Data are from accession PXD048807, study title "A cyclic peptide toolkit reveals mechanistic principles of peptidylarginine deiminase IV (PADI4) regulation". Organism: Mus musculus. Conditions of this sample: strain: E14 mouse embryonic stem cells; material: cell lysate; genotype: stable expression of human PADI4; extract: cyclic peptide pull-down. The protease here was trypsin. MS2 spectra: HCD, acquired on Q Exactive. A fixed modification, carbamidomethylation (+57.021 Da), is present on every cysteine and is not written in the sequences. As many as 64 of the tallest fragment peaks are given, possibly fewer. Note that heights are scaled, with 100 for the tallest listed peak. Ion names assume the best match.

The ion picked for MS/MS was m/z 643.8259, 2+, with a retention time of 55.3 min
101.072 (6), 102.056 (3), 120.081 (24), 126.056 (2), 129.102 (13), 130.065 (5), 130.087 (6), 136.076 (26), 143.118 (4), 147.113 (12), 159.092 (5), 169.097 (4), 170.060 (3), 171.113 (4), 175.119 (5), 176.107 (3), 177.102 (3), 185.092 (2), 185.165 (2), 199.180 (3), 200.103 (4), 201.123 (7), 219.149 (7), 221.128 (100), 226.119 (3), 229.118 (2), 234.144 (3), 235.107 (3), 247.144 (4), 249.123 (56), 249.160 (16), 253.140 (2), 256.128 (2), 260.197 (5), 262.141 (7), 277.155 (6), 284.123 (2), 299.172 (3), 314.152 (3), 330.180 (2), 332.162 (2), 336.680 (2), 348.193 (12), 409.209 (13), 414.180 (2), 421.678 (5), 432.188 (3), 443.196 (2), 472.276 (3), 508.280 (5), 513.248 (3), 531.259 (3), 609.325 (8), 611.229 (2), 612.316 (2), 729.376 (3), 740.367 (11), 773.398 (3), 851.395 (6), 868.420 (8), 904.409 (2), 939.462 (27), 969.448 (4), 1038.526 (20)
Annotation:
y1 147.113
y2 262.141
y3 409.209
y4 508.280
y5 609.325
y6 740.367
y7 868.420
y8 939.462
y9 1038.526
b2 249.123
b3 348.193
y1-H2O 129.102
y1-NH3 130.087
y7-NH3 851.395
b3-H2O 330.180
a2 221.128
int VA-CO 143.118
int VA 171.113
int AQ 200.103
int TV 201.123
int FV-CO 219.149
int FV 247.144
int VAQ 299.172
int MTV-H2O 314.152
int MTV 332.162
Imm-Q 101.072
Imm-F 120.081
Suggested sequence: TFVAQMTVFDK (99%)
Monoisotopic mass: 1285.6377 Da
Mass error: -0.3 ppm
Matched intensity: 71%
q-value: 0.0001
From protein: Polycomb protein Suz12 (Suz12, Q80U70)
Position in protein: 296-306
Organism: Mus musculus